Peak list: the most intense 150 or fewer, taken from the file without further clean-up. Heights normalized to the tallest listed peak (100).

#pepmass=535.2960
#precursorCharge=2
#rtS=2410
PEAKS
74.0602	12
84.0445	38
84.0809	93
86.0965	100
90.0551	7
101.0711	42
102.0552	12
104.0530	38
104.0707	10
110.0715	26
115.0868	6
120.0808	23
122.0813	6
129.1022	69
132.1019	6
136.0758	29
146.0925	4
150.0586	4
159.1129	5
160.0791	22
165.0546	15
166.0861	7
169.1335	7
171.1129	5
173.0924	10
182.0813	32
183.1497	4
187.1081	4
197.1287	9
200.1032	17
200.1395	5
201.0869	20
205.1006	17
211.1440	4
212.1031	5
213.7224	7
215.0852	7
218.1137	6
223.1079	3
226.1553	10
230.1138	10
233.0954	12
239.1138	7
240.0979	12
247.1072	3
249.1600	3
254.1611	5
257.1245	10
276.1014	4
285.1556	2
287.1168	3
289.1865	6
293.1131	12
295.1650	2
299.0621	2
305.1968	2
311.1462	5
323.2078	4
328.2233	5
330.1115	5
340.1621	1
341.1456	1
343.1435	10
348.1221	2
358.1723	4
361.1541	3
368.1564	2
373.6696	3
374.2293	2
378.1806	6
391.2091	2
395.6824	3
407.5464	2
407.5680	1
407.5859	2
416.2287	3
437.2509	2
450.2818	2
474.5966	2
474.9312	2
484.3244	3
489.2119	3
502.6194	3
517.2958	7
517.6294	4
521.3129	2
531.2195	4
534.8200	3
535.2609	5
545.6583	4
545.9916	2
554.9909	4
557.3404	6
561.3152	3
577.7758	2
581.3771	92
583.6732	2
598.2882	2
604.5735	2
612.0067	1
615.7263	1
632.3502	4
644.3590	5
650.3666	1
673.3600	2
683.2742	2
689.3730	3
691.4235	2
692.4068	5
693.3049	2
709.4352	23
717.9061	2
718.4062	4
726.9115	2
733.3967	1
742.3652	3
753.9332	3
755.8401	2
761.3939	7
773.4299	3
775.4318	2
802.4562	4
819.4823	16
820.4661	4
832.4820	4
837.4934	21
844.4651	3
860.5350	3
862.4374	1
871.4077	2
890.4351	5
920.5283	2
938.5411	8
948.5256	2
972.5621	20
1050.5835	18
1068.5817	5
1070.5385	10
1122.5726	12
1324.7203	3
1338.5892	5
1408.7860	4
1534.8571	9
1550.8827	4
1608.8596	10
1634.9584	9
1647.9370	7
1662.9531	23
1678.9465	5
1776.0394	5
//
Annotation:
ion	m/z
y1	132.1019
y3	328.2233
y4	484.3244
y5	581.3771
y6	709.4352
y7	837.4934
y8	938.5411
b2	233.0954
b3	361.1541
b4	489.2119
b6	742.3652
y6-NH3	692.4068
y7-NH3	820.4661
y8-H2O	920.5283
b2-H2O	215.0852
b3-H2O	343.1435
a2	205.1006
TQQ-H2O internal	340.1621
TQQ internal	358.1723
PRPV internal	450.2818
T immonium	74.0602
Q-NH3 immonium	84.0445
L/I immonium	86.0965
Q immonium	101.0711
M immonium	104.0530
Peptide matches:
- MTQQPRPVL (confidence 99%)
Modified residues: none
Monoisotopic mass: 1068.5750 Da
Precursor error: +2.3 ppm
Bond coverage: 7 of 8
Protein match: H/ACA ribonucleoprotein complex subunit 3 (NOP10, Q9NPE3)
Species: Homo sapiens
Order not fixed by the main ion series: P7-V8

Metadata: Species in the dataset: Homo sapiens and Human immunodeficiency virus 1. Conditions of this sample: strain: CD4.221-C*12:02; material: B lymphoblastoid cells; treatment: HIV-1 NL4-3 PolV472A infection; genotype: virus Pol V472A mutant; time: 3 days post infection; extract: HLA class I peptides (W6/32 immunoprecipitation); fraction: odd fraction pool. Digestion protocol: none (no protease). MS used: Q Exactive HF.